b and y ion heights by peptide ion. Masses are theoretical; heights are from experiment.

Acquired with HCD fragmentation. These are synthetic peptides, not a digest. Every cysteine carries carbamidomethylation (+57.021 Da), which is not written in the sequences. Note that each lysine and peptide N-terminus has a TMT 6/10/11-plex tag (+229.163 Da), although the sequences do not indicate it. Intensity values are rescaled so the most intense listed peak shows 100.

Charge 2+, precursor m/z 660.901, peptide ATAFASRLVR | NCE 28
175.119 100 y1
274.187 6 y2
301.207 40 b1
387.271 13 y3
402.255 22 b2
460.277 3 y8^2+
467.769 22 b7^2+
473.292 22 b3
510.801 6 y9^2+
524.311 9 b8^2+
543.373 5 y4
573.845 27 b9^2+
620.361 28 b4
691.398 22 b5
701.442 7 y6
778.430 10 b6
848.510 8 y7
919.547 12 y8
934.531 10 b7
1020.595 17 y9
1047.615 7 b8
1146.683 52 b9

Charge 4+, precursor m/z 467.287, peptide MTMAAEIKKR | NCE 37
175.119 100 y1
266.692 5 y2^2+
297.216 5 y3^3+
334.911 98 y4^3+
361.211 17 b1
401.604 7 y6^3+
425.283 10 y7^3+
445.321 5 y3^2+
462.258 61 b2
468.964 7 y8^3+
501.863 7 y4^2+
502.646 39 y9^3+
564.677 56 b9^3+
566.384 15 y5^2+
593.299 34 b3
601.903 20 y6^2+
637.421 32 y7^2+
664.336 27 b4
702.942 12 y8^2+
735.373 17 b5
753.466 41 y9^2+
864.416 17 b6

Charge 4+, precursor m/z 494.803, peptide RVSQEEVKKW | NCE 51
193.639 36 b1^2+
205.097 15 y1
350.719 13 b4^2+
386.271 88 b1
415.240 53 b5^2+
479.761 66 b6^2+
485.340 18 b2
562.355 80 y2
572.372 58 b3
700.430 39 b4
829.473 55 b5
958.516 100 b6
1057.584 22 b7

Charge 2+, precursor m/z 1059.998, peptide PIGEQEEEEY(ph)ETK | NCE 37
327.223 10 b1
376.276 100 y1
440.307 66 b2
477.323 50 y2
497.328 30 b3
606.366 20 y3
626.371 38 b4
754.430 36 b5
849.396 18 y4
883.472 44 b6
1012.515 34 b7
1141.557 29 b8
1270.600 29 b9
1642.672 12 b11
1679.689 11 y11

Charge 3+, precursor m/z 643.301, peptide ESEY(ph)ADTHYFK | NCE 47
359.213 56 b1
376.276 84 y1
412.237 4 y4^2+
446.245 29 b2
523.344 100 y2
575.287 83 b3
686.407 60 y3
818.317 25 b4
823.466 4 y4
889.354 10 b5
1004.381 28 b6
1105.429 2 b7

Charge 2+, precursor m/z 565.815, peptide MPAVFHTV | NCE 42
110.071 100 Imm-H
219.134 4 y2
356.193 4 y3
361.211 47 b1
456.752 1 b6^2+
458.263 4 b2
507.276 2 b7^2+
529.301 41 b3
628.369 54 b4
775.437 22 b5

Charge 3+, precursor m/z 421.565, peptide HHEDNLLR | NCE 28
175.119 30 y1
184.118 4 b1^2+
252.648 50 b2^2+
288.203 14 y2
317.169 55 b3^2+
367.229 100 b1
374.682 47 b4^2+
401.287 6 y3
431.704 36 b5^2+
448.733 67 y7^2+
488.246 17 b6^2+
504.288 24 b2
515.330 33 y4
630.357 66 y5
759.400 51 y6